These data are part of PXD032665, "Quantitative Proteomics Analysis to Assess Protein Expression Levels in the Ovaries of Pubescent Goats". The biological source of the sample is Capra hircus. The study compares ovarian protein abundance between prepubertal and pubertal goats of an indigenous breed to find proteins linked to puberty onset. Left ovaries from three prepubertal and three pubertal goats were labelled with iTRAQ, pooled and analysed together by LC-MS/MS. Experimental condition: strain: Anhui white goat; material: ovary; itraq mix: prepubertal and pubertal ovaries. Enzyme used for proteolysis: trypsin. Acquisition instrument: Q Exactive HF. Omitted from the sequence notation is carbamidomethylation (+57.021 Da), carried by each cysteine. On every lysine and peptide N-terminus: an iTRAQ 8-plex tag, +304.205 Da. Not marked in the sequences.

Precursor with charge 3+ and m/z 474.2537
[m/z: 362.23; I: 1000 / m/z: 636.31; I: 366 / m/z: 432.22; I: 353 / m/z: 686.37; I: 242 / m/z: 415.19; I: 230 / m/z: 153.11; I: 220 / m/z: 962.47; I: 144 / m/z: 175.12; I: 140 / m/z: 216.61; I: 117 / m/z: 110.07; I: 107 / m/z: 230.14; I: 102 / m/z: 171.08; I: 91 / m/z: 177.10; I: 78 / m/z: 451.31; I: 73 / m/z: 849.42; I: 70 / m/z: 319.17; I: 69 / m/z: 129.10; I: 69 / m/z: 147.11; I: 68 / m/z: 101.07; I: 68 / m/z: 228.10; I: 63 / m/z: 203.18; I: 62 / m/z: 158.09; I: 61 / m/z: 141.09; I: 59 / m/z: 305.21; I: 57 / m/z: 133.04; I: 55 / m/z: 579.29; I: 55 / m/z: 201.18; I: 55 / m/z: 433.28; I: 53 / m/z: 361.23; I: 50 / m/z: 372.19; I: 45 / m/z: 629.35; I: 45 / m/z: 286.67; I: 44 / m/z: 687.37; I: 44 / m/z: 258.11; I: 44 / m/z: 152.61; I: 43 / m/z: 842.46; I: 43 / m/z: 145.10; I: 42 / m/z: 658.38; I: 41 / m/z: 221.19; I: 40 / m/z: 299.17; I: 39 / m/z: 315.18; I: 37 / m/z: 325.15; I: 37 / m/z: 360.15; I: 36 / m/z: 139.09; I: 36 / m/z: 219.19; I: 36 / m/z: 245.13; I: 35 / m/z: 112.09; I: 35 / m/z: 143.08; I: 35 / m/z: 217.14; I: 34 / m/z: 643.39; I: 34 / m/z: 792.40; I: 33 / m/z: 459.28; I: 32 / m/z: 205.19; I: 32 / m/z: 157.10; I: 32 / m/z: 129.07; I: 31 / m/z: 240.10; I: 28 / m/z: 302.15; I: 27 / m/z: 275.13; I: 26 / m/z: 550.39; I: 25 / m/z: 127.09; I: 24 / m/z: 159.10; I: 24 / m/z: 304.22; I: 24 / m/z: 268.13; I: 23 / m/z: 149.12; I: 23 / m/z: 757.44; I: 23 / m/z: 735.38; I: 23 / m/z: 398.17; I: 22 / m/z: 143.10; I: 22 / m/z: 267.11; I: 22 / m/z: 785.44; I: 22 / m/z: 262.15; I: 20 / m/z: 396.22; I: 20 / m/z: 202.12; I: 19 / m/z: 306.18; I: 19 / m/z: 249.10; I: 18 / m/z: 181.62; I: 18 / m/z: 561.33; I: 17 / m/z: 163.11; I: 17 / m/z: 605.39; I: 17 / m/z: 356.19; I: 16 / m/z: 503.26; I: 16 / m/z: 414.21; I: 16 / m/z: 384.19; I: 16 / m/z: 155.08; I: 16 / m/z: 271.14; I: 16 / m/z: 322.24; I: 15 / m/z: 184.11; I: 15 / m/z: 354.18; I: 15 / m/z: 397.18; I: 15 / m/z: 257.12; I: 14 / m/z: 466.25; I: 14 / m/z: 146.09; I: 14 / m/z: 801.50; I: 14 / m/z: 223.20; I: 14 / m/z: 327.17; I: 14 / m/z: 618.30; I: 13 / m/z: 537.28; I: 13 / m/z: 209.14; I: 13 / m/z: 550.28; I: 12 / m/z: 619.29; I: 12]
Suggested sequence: GPP[Oxidation]GGVGFP[Oxidation]GSR, probability 90%
Formula: C55[13C]7H97N18[15N]O19
Calculated mass: 1419.7413 Da
Matched intensity: 62%
Cleavages seen: 11 of 11
Protein: Collagen IV NC1 domain-containing protein (A0A8C2NXH1)
Location: 586-597
Neutral mass: 1419.739 Da
Stretches of unproven order: none
Assignments: imm R-NH3 at 112.09, internal GV-CO at 129.10, internal P[Oxidation]G-CO at 143.08, internal GV at 157.10, y1-NH3 at 158.09, internal P[Oxidation]G at 171.08, y1 at 175.12, y4^2 at 216.61, internal P[Oxidation]GG at 228.10, internal P[Oxidation]GS-H2O at 240.10, y2-NH3 at 245.13, internal P[Oxidation]GS at 258.11, y2 at 262.15, internal PP[Oxidation]G at 268.13, internal GGVG at 271.14, y3-NH3 at 302.15, y3 at 319.17, internal PP[Oxidation]GG at 325.15, internal P[Oxidation]GGV at 327.17, b1 at 362.23, internal P[Oxidation]GGVG at 384.19, y4-H2O at 414.21, y4-NH3 at 415.19, y4 at 432.22, b2 at 459.28, y5 at 579.29, y6-H2O at 618.30, y6-NH3 at 619.29, b4 at 629.35, y6 at 636.31, a5 at 658.38, b5 at 686.37, y7 at 735.38, b6 at 785.44, y8 at 792.40, b7 at 842.46, y9 at 849.42, y10 at 962.47